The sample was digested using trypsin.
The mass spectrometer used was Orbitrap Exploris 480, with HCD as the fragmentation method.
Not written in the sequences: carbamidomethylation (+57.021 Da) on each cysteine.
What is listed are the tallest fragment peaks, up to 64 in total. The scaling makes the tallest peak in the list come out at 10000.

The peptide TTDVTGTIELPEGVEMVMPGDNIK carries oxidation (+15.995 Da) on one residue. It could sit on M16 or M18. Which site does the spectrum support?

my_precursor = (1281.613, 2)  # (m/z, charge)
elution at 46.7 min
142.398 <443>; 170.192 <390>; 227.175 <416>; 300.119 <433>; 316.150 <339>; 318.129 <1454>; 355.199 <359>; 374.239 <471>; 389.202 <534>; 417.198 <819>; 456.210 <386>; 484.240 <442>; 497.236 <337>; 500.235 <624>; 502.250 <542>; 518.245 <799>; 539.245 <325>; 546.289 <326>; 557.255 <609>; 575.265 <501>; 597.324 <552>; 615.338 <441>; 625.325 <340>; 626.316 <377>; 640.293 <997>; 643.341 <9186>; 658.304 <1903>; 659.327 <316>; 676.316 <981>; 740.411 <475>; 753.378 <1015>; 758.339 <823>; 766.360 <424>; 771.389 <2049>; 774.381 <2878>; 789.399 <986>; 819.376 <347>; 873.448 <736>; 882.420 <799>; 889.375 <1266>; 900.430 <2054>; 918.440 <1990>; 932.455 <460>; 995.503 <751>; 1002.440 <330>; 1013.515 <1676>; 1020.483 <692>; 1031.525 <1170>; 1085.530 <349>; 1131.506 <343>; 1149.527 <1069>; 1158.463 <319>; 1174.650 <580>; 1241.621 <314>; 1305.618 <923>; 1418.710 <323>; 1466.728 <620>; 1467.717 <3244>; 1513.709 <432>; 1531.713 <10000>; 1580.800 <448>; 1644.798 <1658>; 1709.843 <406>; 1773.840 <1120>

The site turns out to be M16: TTDVTGTIELPEGVEM(ox)VMPGDNIK. The ion evidence from y7 at 774.381 and y8 at 873.448 matches a modified M16 and not a modification on M18.

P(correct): 99%
Peak labels:
m/z 1531.713: y14
m/z 643.341: y6
m/z 1467.717: y14-CH4SO
m/z 774.381: y7
m/z 900.430: b9-H2O
m/z 771.389: b8-H2O
m/z 918.440: b9
m/z 658.304: b7-H2O
m/z 1013.515: b10-H2O
m/z 1644.798: y15
m/z 318.129: b3
m/z 1031.525: b10
m/z 1773.840: y16
m/z 1149.527: y10
m/z 789.399: b8
m/z 676.316: b7
m/z 1305.618: y12
m/z 417.198: b4
m/z 518.245: b5
m/z 873.448: y8
m/z 1020.483: y9
m/z 500.235: b5-H2O
m/z 557.255: b6-H2O
m/z 389.202: a4
m/z 575.265: b6
m/z 374.239: y3
m/z 1580.800: y15-CH4SO
m/z 300.119: b3-H2O
m/z 1513.709: y14-H2O
m/z 766.360: y14++
m/z 1709.843: y16-CH4SO
m/z 626.316: y6-NH3
m/z 1085.530: y10-CH4SO
m/z 625.325: y6-H2O
m/z 316.150: internal TDV
m/z 497.236: internal PGDNI
m/z 546.289: y5
m/z 1241.621: y12-CH4SO